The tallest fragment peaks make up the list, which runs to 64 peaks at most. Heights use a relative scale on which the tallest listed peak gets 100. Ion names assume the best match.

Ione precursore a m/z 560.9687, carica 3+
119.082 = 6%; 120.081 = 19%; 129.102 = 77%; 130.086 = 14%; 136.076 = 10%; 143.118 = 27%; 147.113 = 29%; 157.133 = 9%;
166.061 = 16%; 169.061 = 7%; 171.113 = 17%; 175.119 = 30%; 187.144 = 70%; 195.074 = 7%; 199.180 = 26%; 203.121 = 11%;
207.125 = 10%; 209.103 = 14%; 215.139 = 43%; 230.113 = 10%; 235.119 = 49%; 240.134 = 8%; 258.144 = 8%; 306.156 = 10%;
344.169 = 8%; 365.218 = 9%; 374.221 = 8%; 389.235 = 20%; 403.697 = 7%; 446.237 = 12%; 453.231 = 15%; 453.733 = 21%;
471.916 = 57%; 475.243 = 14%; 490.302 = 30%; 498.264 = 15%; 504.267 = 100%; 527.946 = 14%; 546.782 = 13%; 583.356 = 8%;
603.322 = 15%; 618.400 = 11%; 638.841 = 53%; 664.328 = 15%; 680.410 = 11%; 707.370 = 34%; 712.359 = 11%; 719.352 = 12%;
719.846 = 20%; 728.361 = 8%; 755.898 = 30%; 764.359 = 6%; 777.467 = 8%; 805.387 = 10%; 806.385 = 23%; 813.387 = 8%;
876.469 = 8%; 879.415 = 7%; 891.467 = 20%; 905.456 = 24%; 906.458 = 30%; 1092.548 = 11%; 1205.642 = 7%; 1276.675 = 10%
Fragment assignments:
175.119  y1 +R
490.302  y4 +TTL
618.400  y5 +K
374.221  y6++ +E
1092.548  y9 +SEE
546.782  y9++
1205.642  y10 +L
603.322  y10++
1276.675  y11 +A
638.841  y11++
707.370  y12++ +H
471.916  y12+++
755.898  y13++ +P
504.267  y13+++
527.946  y14+++ +A
171.113  b2 +VA
365.218  y6-H2O++
143.118  a2
306.156  int. APH
Rank 1: VAPHALSEEEKTTLR, probability 0.99
Modified residues: none; Monoisotopic mass: 1679.8842 Da; Precursor error: +0.0 ppm; Bonds covered: 10 of 14; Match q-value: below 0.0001; Neutral mass: 1679.884 Da

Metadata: The study's record names Homo sapiens and Mus musculus. The proteins underwent trypsin digestion. Acquisition instrument: Q Exactive.